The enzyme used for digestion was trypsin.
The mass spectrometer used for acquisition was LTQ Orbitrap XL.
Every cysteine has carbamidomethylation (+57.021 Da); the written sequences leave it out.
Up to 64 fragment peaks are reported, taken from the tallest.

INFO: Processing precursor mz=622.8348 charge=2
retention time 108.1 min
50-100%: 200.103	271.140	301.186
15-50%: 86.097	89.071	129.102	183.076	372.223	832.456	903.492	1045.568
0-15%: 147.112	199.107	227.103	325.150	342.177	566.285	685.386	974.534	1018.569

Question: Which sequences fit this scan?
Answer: AQAAAFAEIAPGK, confident, 99%

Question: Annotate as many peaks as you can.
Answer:
147.112 → y1
301.186 → y3
372.223 → y4
685.386 → y7
832.456 → y8
903.492 → y9
974.534 → y10
1045.568 → y11
200.103 → b2
271.140 → b3
342.177 → b4
129.102 → y1-H2O
183.076 → b2-NH3
325.150 → b4-NH3
86.097 → imm(L/I)

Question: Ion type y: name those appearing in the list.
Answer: y1, y3, y4, y7, y8, y9, y10 and y11.

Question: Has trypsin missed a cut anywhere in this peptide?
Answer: It has none.

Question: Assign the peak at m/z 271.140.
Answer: m/z 271.140 = b3; the first 3 residues (AQA), charge 1+.

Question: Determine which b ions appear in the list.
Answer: b2, b3 and b4.